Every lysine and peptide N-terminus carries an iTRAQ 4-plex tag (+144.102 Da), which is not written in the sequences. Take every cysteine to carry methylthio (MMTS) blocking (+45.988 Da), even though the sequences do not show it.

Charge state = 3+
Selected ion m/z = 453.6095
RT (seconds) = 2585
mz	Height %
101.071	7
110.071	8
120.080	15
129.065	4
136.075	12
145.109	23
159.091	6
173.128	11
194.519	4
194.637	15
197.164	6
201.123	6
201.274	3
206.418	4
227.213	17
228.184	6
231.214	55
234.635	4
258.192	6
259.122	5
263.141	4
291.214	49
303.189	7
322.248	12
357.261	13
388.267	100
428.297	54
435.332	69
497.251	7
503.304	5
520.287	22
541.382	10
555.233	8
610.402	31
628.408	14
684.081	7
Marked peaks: 388.267: y2, 428.297: b3, 291.214: y1, 610.402: b5-H2O, 145.109: tag ion, 194.637: y2²⁺, 628.408: b5, 357.261: b2, 173.128: int(IS-CO), 541.382: b4, 201.123: int(IS), 258.192: b1
Peptide call: IVAISLDDPK, probability 99%
Mods: only the fixed ones; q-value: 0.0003; Measured neutral mass: 1357.807 Da; Order not fixed by the main ion series: L6-D8

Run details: Species listed for the study: Triticum aestivum and Triticum turgidum subsp. durum. Amylase/trypsin inhibitors (ATIs) were silenced in common wheat (Bobwhite, by RNAi) and durum wheat (Svevo, by CRISPR-Cas9 editing), and controls and silenced lines were compared by several LC-MS/MS quantitation approaches. In this iTRAQ dataset each durum or common wheat repetition combined the control cultivar (two channels) and one silenced line (two channels) in a 4-plex, fractionated into 12 high-pH fractions. Recorded for this sample: material: wholemeal flour (grain); extract: total extractable protein (50% 1-propanol, Tris-HCl, DTT), tryptic peptides; itraq mix: control cultivar (114, 116) and ATI-silenced line (115, 117). Digestion was done with trypsin. Instrument of acquisition: Q Exactive HF.